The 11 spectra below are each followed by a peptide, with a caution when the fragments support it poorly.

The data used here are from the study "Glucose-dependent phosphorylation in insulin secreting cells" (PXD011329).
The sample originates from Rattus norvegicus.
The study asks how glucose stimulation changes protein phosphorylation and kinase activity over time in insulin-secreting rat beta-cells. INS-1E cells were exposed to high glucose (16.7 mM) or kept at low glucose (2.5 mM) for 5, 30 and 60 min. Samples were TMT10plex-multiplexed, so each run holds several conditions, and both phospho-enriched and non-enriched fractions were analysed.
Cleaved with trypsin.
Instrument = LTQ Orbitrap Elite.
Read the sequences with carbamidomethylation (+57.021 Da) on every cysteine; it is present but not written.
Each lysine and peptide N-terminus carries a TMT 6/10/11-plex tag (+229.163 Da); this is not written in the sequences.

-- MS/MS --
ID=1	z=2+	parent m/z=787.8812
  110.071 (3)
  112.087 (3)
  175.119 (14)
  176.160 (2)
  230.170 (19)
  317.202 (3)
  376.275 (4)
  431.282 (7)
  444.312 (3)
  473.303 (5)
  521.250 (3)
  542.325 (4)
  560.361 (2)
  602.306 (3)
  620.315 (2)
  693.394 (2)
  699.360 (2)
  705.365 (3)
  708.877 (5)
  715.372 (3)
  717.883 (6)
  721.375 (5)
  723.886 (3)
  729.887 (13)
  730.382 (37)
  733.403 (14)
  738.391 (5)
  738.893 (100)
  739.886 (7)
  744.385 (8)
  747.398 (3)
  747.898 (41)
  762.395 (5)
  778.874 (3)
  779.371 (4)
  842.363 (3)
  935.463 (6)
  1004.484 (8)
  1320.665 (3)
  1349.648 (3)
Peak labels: y1 = 175.119, y4 = 521.250, y5 = 620.315, y6 = 733.403, y8 = 935.463, b1 = 317.202, b2 = 473.303, b5 = 842.363, y5-H2O = 602.306, y9-H3PO4 = 1004.484, b3-H3PO4 = 542.325, b5-H3PO4 = 744.385, parent-H3PO4^2 = 738.893, parent-H2O^2 = 778.874, parent-NH3^2 = 779.371, imm. R-NH3 = 112.087, whole tag = 230.170
Putative IDs:
1. SRS(ph)SDIVSCVR (confidence 0.98)

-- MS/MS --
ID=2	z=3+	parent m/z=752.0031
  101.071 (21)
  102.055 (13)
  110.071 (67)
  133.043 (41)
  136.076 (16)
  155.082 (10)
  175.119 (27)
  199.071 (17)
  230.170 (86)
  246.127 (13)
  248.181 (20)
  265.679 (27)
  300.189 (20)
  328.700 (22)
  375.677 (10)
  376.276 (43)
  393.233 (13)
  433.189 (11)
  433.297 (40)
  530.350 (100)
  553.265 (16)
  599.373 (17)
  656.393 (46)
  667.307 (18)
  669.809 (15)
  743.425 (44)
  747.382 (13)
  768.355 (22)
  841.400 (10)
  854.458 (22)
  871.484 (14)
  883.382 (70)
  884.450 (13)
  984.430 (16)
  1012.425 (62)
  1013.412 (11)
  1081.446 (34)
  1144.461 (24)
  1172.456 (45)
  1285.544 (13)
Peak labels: y1 = 376.276, y2 = 433.297, y3 = 530.350, y3^2 = 265.679, y6 = 841.400, b1 = 393.233, b2 = 553.265, b3 = 667.307, b4 = 768.355, b5 = 883.382, b6 = 1012.425, b7 = 1172.456, b8 = 1285.544, y4-H3PO4 = 599.373, y4-H3PO4^2 = 300.189, y5-H3PO4 = 656.393, y5-H3PO4^2 = 328.700, y6-H3PO4 = 743.425, y7-H3PO4 = 871.484, a6 = 984.430, a7 = 1144.461, int. PG = 155.082, imm. Q = 101.071, imm. E = 102.055, imm. C(cam) = 133.043, imm. Y = 136.076, whole tag = 230.170
Putative IDs:
1. YCNTDECLQSGS(ph)PGK (confidence 0.99)

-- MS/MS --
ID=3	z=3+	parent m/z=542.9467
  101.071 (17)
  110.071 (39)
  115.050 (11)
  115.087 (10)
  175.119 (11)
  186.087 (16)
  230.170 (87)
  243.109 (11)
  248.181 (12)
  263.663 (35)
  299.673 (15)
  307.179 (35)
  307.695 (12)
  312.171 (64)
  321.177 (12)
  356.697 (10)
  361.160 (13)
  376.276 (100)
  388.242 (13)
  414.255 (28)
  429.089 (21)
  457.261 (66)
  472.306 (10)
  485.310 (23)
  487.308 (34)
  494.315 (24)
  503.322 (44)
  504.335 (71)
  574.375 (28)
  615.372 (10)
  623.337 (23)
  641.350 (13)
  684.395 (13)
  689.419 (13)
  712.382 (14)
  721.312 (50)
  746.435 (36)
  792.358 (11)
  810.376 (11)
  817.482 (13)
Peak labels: y1 = 376.276, y2 = 504.335, y4 = 689.419, y5 = 746.435, y6 = 817.482, b2 = 388.242, b6 = 810.376, y2-NH3 = 487.308, y3-NH3 = 615.372, b3-H3PO4 = 457.261, b5-H3PO4 = 641.350, b5-H2O = 721.312, b6-H3PO4 = 712.382, b6-H2O = 792.358, int. GG = 115.050, int. GQ = 186.087, int. GGQ = 243.109, imm. Q = 101.071, whole tag = 230.170
Putative IDs:
1. SAS(ph)PSAAGGQQK (confidence 0.99)

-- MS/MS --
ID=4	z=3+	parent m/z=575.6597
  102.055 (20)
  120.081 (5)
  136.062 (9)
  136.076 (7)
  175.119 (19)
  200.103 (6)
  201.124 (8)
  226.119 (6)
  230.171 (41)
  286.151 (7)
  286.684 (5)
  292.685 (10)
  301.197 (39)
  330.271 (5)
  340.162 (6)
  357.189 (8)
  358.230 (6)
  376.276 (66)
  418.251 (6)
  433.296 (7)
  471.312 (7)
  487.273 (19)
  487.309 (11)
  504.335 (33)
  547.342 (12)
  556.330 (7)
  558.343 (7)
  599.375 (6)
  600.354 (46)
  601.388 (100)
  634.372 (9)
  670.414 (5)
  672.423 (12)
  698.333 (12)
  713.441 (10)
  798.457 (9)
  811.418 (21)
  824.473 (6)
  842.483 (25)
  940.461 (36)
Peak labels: y1 = 376.276, y2 = 504.335, y3 = 601.388, y3^2 = 301.197, y4 = 672.423, b2 = 418.251, b4 = 698.333, b5 = 811.418, b6 = 940.461, y2-NH3 = 487.309, y3-NH3^2 = 292.685, b3-H3PO4 = 487.273, b4-H3PO4 = 600.354, b5-H3PO4 = 713.441, b6-H3PO4 = 842.483, int. PQ = 226.119, imm. E = 102.055, whole tag = 230.171
Putative IDs:
1. STS(ph)LLELAPQK (confidence 0.95)

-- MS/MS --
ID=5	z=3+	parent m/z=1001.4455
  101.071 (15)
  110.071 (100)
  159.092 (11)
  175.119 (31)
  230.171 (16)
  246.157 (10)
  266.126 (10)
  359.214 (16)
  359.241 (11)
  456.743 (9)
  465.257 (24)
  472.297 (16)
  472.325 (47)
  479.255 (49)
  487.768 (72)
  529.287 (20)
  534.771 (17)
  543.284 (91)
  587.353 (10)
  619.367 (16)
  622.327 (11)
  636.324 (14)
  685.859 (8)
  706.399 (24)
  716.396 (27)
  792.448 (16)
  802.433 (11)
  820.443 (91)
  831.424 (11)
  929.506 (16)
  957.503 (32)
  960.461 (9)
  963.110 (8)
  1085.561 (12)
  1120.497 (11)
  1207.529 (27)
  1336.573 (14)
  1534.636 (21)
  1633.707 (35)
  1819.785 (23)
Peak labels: y1 = 175.119, y2 = 246.157, y3 = 359.241, y4 = 472.325, y5 = 587.353, y6 = 716.396, y7 = 831.424, y8 = 960.461, y9 = 1120.497, y10 = 1207.529, y11 = 1336.573, b1 = 359.214, b2 = 472.297, b3 = 619.367, b4 = 706.399, b5 = 820.443, b6 = 957.503, b6^2 = 479.255, b7 = 1085.561, b7^2 = 543.284, b8^2 = 636.324, b9^2 = 685.859, y13-H3PO4 = 1534.636, y14-H3PO4 = 1633.707, y15-H3PO4 = 1819.785, b5-H2O = 802.433, b7-NH3^2 = 534.771, a5 = 792.448, a6 = 929.506, int. HQ = 266.126, imm. Q = 101.071, imm. H = 110.071, imm. W = 159.092, whole tag = 230.171
Putative IDs:
1. ELFSNHQWVS(ph)EESCEDEDILAR (confidence 0.99)

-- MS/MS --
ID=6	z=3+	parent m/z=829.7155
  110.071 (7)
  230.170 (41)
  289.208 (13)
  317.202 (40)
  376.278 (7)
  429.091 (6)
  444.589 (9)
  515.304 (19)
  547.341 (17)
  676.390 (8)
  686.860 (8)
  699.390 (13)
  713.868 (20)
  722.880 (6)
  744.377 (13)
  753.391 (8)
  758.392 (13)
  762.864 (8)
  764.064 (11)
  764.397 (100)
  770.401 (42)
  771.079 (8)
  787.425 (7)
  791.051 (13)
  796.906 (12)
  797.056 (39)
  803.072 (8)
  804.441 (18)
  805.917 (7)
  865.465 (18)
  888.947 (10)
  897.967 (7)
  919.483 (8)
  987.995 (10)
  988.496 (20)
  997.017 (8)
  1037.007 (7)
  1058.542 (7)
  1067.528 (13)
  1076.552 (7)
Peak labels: y1 = 376.278, y4 = 547.341, y5 = 676.390, y6 = 804.441, y7 = 919.483, y12^2 = 762.864, b1 = 317.202, b3 = 515.304, b5 = 699.390, y6-NH3 = 787.425, y8-H3PO4 = 988.496, y12-H3PO4^2 = 713.868, b7-H3PO4 = 865.465, a1 = 289.208, parent-H3PO4^3 = 797.056, whole tag = 230.170
Putative IDs:
1. SPTPSPS(ph)PARNS(ph)DQEGGGK (confidence 0.95)
2. SPTPS(ph)PSPARNS(ph)DQEGGGK (confidence 0.05)
These differ only in where the modification sits.

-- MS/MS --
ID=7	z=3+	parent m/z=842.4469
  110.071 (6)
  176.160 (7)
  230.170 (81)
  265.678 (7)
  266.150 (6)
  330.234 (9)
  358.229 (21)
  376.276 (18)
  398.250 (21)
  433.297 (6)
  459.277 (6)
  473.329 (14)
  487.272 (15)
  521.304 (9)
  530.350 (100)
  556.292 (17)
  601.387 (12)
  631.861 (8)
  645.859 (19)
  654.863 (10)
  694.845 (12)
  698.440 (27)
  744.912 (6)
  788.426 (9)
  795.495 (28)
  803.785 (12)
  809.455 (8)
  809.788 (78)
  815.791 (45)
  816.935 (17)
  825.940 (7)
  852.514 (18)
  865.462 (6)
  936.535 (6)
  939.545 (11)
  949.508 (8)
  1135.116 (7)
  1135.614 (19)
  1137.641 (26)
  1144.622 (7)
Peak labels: y1 = 376.276, y2 = 433.297, y3 = 530.350, y3^2 = 265.678, y4 = 601.387, y5 = 698.440, y6 = 795.495, y6^2 = 398.250, y7 = 852.514, y8 = 939.545, y10 = 1137.641, y14^2 = 936.535, b1 = 358.229, b2 = 487.272, b7^2 = 694.845, b3-H3PO4 = 556.292, b7-H3PO4^2 = 645.859, b9-H3PO4^2 = 744.912, b10-H3PO4^2 = 788.426, b11-H3PO4^2 = 816.935, b12-H3PO4^2 = 865.462, b14-H3PO4^2 = 949.508, a1 = 330.234, a2 = 459.277, parent-H3PO4^3 = 809.788, int. PPA = 266.150, whole tag = 230.170
Putative IDs:
1. QES(ph)FTKEPTSGPPAPGK (confidence 0.98)

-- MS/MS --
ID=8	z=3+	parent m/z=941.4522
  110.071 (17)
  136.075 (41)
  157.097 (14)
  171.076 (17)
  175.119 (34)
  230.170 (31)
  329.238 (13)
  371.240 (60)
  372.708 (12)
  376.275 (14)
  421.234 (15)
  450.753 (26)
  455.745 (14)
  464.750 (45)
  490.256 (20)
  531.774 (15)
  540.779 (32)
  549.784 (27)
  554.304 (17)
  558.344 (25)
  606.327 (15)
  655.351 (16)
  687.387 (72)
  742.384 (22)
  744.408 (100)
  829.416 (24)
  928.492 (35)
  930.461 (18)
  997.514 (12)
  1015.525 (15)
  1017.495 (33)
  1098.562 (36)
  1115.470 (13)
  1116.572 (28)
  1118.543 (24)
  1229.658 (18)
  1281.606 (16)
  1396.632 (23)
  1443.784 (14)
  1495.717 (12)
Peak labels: y1 = 175.119, y3 = 371.240, y11 = 1115.470, b1 = 329.238, b4 = 558.344, b5 = 687.387, b6 = 744.408, b8 = 928.492, b9 = 1015.525, b10 = 1116.572, b11 = 1229.658, y6-H3PO4 = 554.304, y7-H3PO4 = 655.351, y8-H3PO4 = 742.384, y9-H3PO4 = 829.416, y10-H3PO4 = 930.461, y11-H3PO4 = 1017.495, y12-H3PO4 = 1118.543, y13-H3PO4 = 1281.606, y14-H3PO4 = 1396.632, b9-H2O = 997.514, b10-H2O = 1098.562, imm. Y = 136.075, whole tag = 230.170
Putative IDs:
1. VAGTEGPSSTLVDYTSTSSTGGS(ph)PVR (confidence 0.98)

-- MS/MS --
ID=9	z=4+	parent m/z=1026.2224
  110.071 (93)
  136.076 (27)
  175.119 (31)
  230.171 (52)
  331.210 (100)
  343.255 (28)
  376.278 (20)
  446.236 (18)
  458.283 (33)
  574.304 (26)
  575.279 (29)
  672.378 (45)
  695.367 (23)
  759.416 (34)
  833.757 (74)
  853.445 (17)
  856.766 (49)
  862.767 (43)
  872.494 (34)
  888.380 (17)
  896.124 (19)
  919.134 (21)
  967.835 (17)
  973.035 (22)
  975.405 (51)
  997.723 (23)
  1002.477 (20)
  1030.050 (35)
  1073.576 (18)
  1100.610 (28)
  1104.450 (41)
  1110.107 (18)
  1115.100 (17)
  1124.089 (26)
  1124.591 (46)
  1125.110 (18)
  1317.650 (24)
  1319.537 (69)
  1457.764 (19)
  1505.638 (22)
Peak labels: y1 = 175.119, y3 = 331.210, y4 = 446.236, y5 = 575.279, b1 = 343.255, b2 = 458.283, b4 = 672.378, b5 = 759.416, b6 = 872.494, b8 = 1100.610, b11 = 1457.764, b14^2 = 1030.050, b16^2 = 1124.089, b18^3 = 833.757, b19^3 = 862.767, y8-H3PO4 = 888.380, y9-H3PO4 = 975.405, y10-H3PO4 = 1104.450, y12-H3PO4 = 1319.537, y14-H3PO4 = 1505.638, imm. H = 110.071, whole tag = 230.171, b16^2 isotope = 1124.591
Putative IDs:
1. LDVDSILDELDKEDSTHDSVSQESES(ph)DEDGVR (confidence 0.85)
2. LDVDSILDELDKEDSTHDSVSQES(ph)ESDEDGVR (confidence 0.10)
These differ only in where the modification sits.

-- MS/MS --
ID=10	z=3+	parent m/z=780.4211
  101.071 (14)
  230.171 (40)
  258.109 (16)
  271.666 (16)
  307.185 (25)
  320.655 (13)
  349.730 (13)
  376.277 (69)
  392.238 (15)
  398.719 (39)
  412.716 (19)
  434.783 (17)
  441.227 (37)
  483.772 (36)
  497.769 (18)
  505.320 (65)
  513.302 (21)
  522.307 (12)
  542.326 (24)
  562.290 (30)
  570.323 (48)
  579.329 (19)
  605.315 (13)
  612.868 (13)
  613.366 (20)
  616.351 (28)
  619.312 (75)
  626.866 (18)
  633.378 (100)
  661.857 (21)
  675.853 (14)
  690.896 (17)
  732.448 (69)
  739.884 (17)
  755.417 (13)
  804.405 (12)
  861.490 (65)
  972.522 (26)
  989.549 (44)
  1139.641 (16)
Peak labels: y1 = 376.277, y2 = 505.320, y3 = 633.378, y4 = 732.448, y5 = 861.490, y6 = 989.549, b3^2 = 320.655, b5^2 = 412.716, b6^2 = 441.227, b7^2 = 497.769, b8^2 = 562.290, b9^2 = 619.312, b10^2 = 675.853, b11^2 = 739.884, b12^2 = 804.405, y3-NH3 = 616.351, y6-NH3 = 972.522, b3-H3PO4 = 542.326, b3-H3PO4^2 = 271.666, b4-H3PO4 = 613.366, b4-H3PO4^2 = 307.185, b6-H3PO4^2 = 392.238, b8-H3PO4^2 = 513.302, b9-H3PO4 = 1139.641, b9-H3PO4^2 = 570.323, b10-H3PO4^2 = 626.866, b11-H3PO4^2 = 690.896, b12-H3PO4^2 = 755.417, int. QE = 258.109, imm. Q = 101.071, whole tag = 230.171
Putative IDs:
1. RSS(ph)AIGIENIQEVQEK (confidence 0.55)
2. RS(ph)SAIGIENIQEVQEK (confidence 0.40)
These differ only in where the modification sits.

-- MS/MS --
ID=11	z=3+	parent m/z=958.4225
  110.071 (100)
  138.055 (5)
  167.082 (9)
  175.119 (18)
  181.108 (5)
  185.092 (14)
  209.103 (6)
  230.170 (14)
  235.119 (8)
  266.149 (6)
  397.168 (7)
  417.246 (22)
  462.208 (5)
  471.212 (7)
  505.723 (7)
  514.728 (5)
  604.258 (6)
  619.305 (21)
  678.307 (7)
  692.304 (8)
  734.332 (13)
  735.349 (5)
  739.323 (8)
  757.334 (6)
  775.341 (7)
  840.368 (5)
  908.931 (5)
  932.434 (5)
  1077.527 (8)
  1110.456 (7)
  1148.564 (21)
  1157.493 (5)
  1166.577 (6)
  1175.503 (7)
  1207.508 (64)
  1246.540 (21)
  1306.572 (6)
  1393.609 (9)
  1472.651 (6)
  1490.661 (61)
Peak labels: y1 = 175.119, y3 = 417.246, y5 = 619.305, y6 = 734.332, y10 = 1110.456, y11 = 1207.508, y11^2 = 604.258, y12 = 1306.572, y13 = 1393.609, y14 = 1490.661, b1 = 397.168, b5 = 757.334, b9 = 1175.503, b10 = 1246.540, b11^2 = 692.304, y14-H2O = 1472.651, b5-H2O = 739.323, b6-H2O = 840.368, b9-H3PO4 = 1077.527, b9-H2O = 1157.493, b10-H3PO4 = 1148.564, b13-H2O^2 = 775.341, int. PS-H2O = 167.082, int. AH-CO = 181.108, int. PS = 185.092, int. AH = 209.103, int. HP = 235.119, imm. H = 110.071, whole tag = 230.170
Putative IDs:
1. S(ph)SSSVTTSEAHPSVPSSSDDSDLER (confidence 0.85)
2. SS(ph)SSVTTSEAHPSVPSSSDDSDLER (confidence 0.05)
3. SSS(ph)SVTTSEAHPSVPSSSDDSDLER (confidence 0.05)
These differ only in where the modification sits.